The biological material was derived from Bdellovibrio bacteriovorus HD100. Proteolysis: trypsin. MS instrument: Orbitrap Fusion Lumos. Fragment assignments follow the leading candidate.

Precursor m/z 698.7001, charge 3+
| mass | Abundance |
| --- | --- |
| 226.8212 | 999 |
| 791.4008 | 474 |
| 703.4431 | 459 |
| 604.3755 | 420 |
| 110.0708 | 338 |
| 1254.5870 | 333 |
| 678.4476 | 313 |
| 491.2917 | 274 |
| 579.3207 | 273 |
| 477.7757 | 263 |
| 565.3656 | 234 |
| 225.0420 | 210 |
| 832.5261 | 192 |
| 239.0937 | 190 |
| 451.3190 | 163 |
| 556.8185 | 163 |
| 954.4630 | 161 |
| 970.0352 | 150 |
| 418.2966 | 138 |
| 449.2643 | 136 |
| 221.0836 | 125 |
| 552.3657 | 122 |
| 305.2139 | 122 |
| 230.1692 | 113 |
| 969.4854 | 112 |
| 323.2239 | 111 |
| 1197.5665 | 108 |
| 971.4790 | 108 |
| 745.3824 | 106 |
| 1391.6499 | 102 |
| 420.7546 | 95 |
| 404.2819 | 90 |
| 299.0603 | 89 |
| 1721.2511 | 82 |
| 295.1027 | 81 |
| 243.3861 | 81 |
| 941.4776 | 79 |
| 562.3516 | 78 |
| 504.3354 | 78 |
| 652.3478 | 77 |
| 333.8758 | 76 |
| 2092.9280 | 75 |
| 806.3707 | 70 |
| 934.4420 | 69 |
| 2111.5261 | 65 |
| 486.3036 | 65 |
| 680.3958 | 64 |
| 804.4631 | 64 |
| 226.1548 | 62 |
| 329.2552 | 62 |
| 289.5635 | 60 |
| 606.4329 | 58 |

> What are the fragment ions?
579.32 (y4); 791.40 (y6 +PD); 954.46 (y7 +Y); 1197.57 (y9 +GW); 1254.59 (y10 +G); 1391.65 (y11 +H); 491.29 (b1 +[TMTpro]-W); 604.38 (b2 +I); 703.44 (b3 +V); 420.75 (b4++ +H); 449.26 (b5++ +G); 477.78 (b6++ +G); 652.35 (b8++ +WY); 110.07 (Imm-H); 305.21 (cleaved tag)

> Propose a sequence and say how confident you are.
[TMTpro]-WIVHGGWYPDYQLR
Probability: 99%
Other possibilities: nothing close